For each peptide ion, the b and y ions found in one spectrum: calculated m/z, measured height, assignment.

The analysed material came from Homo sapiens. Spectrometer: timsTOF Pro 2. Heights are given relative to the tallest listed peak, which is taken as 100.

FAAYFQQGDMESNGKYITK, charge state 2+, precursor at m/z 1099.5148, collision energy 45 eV
-----
1. 361.245 <100> (y3)
2. 524.308 <54> (y4)
3. 600.282 <54> (b5)
4. 728.340 <37> (b6)
5. 856.399 <68> (b7)
6. 1028.447 <15> (b9)
7. 1170.582 <16> (y10)
8. 1285.609 <35> (y11)
9. 1342.631 <71> (y12)
10. 1470.689 <15> (y13)
11. 1598.748 <41> (y14)
-----

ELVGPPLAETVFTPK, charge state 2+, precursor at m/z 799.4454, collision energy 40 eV
-----
1. 399.224 <35> (b4)
2. 492.282 <99> (y4)
3. 496.277 <77> (b5)
4. 777.451 <14> (b8)
5. 821.440 <100> (y7)
6. 892.477 <67> (y8)
7. 1102.614 <36> (y10)
8. 1106.609 <14> (b11)
9. 1199.667 <32> (y11)
10. 1256.688 <51> (y12)
-----

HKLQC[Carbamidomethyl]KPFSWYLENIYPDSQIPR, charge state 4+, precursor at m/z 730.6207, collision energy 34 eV
-----
1. 272.172 <25> (y2)
2. 600.346 <60> (y5)
3. 656.835 <67> (b10++)
4. 715.373 <39> (y6)
5. 794.908 <53> (b12++)
6. 812.426 <13> (y7)
7. 897.446 <11> (y14++)
8. 916.451 <100> (b14++)
9. 972.993 <35> (b15++)
10. 975.489 <62> (y8)
11. 1054.525 <50> (b16++)
12. 1126.583 <27> (b9)
-----

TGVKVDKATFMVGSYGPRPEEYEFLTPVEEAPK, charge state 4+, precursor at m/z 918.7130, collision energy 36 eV
-----
1. 385.208 <56> (y7++)
2. 386.240 <24> (b4)
3. 435.732 <71> (y8++)
4. 524.295 <87> (b10++)
5. 565.808 <32> (y10++)
6. 573.288 <11> (y5)
7. 589.816 <23> (b11++)
8. 600.335 <10> (b6)
9. 639.350 <29> (b12++)
10. 667.860 <35> (b13++)
11. 672.356 <59> (y6)
12. 711.377 <27> (b14++)
13. 711.861 <30> (y12++)
14. 769.409 <20> (y7)
15. 792.908 <42> (b15++)
16. 870.457 <24> (y8)
17. 900.515 <92> (b9)
18. 983.541 <60> (y9)
19. 1016.007 <23> (y17++)
20. 1044.518 <56> (y18++)
21. 1061.043 <42> (b20++)
22. 1125.565 <23> (b21++)
23. 1126.050 <71> (y19++)
24. 1130.609 <11> (y10)
25. 1169.566 <100> (y20++)
26. 1198.076 <28> (y21++)
27. 1247.610 <33> (y22++)
28. 1271.618 <54> (b23++)
29. 1313.131 <11> (y23++)
30. 1345.152 <54> (b24++)
31. 1386.665 <11> (y24++)
32. 1401.694 <56> (b25++)
-----

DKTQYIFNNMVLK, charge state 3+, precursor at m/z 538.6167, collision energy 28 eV
-----
1. 473.235 <47> (b4)
2. 490.306 <16> (y4)
3. 604.349 <48> (y5)
4. 636.299 <16> (b5)
5. 718.392 <50> (y6)
6. 865.460 <100> (y7)
-----

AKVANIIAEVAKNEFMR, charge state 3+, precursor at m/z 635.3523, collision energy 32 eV
-----
1. 299.208 <40> (b3)
2. 370.245 <43> (b4)
3. 453.228 <32> (y3)
4. 582.270 <43> (y4)
5. 597.372 <34> (b6)
6. 696.313 <100> (y5)
7. 895.445 <96> (y7)
8. 994.514 <34> (y8)
9. 1194.594 <72> (y10)
10. 1307.678 <62> (y11)
-----

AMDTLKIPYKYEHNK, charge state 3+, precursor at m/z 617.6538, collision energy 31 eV
-----
1. 318.112 <94> (b3)
2. 345.664 <42> (y5++)
3. 387.215 <67> (b7++)
4. 398.215 <42> (y3)
5. 419.159 <100> (b4)
6. 491.243 <90> (y7++)
7. 527.257 <54> (y4)
8. 532.244 <55> (b5)
9. 539.769 <64> (y8++)
10. 596.311 <66> (y9++)
11. 660.339 <88> (b6)
12. 660.359 <73> (y10++)
13. 690.321 <52> (y5)
14. 716.901 <43> (y11++)
15. 767.425 <34> (y12++)
16. 773.423 <76> (b7)
17. 818.416 <75> (y6)
18. 824.938 <15> (y13++)
19. 1033.539 <30> (b9)
20. 1078.532 <60> (y8)
21. 1191.616 <61> (y9)
22. 1319.711 <19> (y10)
-----

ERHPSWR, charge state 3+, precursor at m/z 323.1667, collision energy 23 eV
-----
1. 273.145 <35> (y4++)
2. 286.151 <72> (b2)
3. 361.198 <56> (y2)
4. 423.210 <35> (b3)
5. 448.230 <94> (y3)
6. 545.283 <100> (y4)
-----